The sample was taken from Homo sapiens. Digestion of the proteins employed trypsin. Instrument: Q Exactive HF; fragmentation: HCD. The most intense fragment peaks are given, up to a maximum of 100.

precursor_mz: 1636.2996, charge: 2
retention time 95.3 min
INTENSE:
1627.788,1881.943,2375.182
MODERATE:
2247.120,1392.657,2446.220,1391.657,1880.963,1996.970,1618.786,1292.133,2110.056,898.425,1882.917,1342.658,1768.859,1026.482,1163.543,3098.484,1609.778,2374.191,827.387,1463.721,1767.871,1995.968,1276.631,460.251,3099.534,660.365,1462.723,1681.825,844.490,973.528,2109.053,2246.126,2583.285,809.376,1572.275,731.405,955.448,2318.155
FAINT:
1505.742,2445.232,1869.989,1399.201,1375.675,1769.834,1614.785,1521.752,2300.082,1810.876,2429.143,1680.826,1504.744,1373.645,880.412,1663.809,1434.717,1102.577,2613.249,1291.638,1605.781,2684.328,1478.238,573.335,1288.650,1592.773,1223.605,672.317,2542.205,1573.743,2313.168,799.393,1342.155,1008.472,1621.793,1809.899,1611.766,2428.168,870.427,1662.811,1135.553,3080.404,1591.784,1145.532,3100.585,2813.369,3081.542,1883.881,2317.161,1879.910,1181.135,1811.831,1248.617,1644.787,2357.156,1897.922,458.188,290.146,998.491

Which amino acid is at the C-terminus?
Arginine (R)

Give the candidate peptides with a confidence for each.
ETSSALTHAGAHLDLSAFSSWEELASLGLDR
Estimated probability: 99%

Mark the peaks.
| m/z | ion |
|---|---|
| 290.146 | y2 |
| 458.188 | b5-H2O |
| 460.251 | y4 |
| 573.335 | y5 |
| 660.365 | y6 |
| 672.317 | b7-H2O |
| 731.405 | y7 |
| 799.393 | a8 |
| 809.376 | b8-H2O |
| 827.387 | b8 |
| 844.490 | y8 |
| 870.427 | a9 |
| 880.412 | b9-H2O |
| 898.425 | b9 |
| 955.448 | b10 |
| 973.528 | y9 |
| 998.491 | y18(2+) |
| 1008.472 | b11-H2O |
| 1026.482 | b11 |
| 1102.577 | y10 |
| 1135.553 | a12 |
| 1145.532 | b12-H2O |
| 1163.543 | b12 |
| 1276.631 | b13 |
| 1288.650 | y11 |
| 1291.638 | y24(2+) |
| 1342.155 | y25(2+) |
| 1373.645 | b14-H2O |
| 1375.675 | y12 |
| 1391.657 | b14 |
| 1392.657 | b14 13C |
| 1462.723 | y13 |
| 1463.721 | y13 13C |
| 1504.744 | b15 |
| 1505.742 | b15 13C |
| 1573.743 | b16-H2O |
| 1591.784 | b16 |
| 1592.773 | y14-NH3 |
| 1609.778 | y14 |
| 1627.788 | precursor-NH3(2+) |
| 1644.787 | b17-H2O |
| 1662.811 | b17 |
| 1663.809 | y15-NH3 |
| 1680.826 | y15 |
| 1681.825 | y15 13C |
| 1767.871 | y16 |
| 1809.899 | b18 |
| 1880.963 | y17 |
| 1995.968 | y18 |
| 1996.970 | y18 13C |
| 2109.053 | y19 |
| 2110.056 | y19 13C |
| 2246.126 | y20 |
| 2317.161 | y21 |
| 2357.156 | y22-NH3 |
| 2374.191 | y22 |
| 2428.168 | y23-NH3 |
| 2445.232 | y23 |

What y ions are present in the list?
y2, y4, y5, y6, y7, y8, y9, y10, y11, y12, y13, y14, y15, y16, y17, y18, y19, y20, y21, y22, y23, y24 and y25.